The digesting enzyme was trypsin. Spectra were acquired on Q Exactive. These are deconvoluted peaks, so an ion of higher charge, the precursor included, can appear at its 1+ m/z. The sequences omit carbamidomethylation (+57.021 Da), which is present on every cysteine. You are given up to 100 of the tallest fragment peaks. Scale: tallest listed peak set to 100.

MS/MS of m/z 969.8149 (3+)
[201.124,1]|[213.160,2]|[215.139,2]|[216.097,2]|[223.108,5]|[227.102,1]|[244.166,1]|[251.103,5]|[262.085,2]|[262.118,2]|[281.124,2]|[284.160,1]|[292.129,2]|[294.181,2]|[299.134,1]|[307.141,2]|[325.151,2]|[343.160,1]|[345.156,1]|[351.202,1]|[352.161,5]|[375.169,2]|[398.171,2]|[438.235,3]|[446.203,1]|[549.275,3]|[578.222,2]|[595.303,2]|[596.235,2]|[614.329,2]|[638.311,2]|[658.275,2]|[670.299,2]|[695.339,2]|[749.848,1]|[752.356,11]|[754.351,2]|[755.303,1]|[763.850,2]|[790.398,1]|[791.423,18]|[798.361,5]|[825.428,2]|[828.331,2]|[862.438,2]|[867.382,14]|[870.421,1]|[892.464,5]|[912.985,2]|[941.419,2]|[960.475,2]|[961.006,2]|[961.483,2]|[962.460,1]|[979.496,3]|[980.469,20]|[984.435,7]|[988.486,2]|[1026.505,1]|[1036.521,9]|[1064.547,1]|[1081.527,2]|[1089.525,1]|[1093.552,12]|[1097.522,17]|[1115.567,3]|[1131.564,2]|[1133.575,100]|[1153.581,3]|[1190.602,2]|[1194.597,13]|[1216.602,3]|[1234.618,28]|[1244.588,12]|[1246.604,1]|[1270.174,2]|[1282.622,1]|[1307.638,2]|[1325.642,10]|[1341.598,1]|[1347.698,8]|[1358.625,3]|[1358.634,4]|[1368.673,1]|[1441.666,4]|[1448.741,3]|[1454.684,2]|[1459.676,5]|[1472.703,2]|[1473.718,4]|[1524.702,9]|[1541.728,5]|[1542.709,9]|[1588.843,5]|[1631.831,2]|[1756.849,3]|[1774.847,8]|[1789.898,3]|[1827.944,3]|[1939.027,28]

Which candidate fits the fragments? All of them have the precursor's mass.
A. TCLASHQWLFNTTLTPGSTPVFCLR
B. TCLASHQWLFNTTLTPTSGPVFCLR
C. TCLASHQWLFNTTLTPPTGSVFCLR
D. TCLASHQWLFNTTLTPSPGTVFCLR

A - TCLASHQWLFNTTLTPGSTPVFCLR. Matches (b and y ions) = 20 for A, 18 for B, 17 for C and 17 for D.

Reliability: 99%
Labelled peaks: y_4 595.30 | y_6 791.42 | y_7 892.46 | y_8 979.50 | y_9 1036.52 | y_10 1133.58 | y_11 1234.62 | y_12 1347.70 | y_13 1448.74 | b_2 262.09 | b_3 375.17 | b_4 446.20 | b_6 670.30 | b_7 798.36 | b_8 984.44 | b_9 1097.52 | b_10 1244.59 | b_11 1358.63 | b_12 1459.68 | b_15 1774.85 | y_8-H2O 961.48 | y_8-NH3 962.46 | y_10-H2O 1115.57 | y_11-H2O 1216.60 | b_11-NH3 1341.60 | b_12-H2O 1441.67 | b_13-H2O 1542.71 | b_15-H2O 1756.85 | int TL 215.14 | int NT 216.10 | int FN 262.12 | int TPGS 343.16 | int CLA 345.16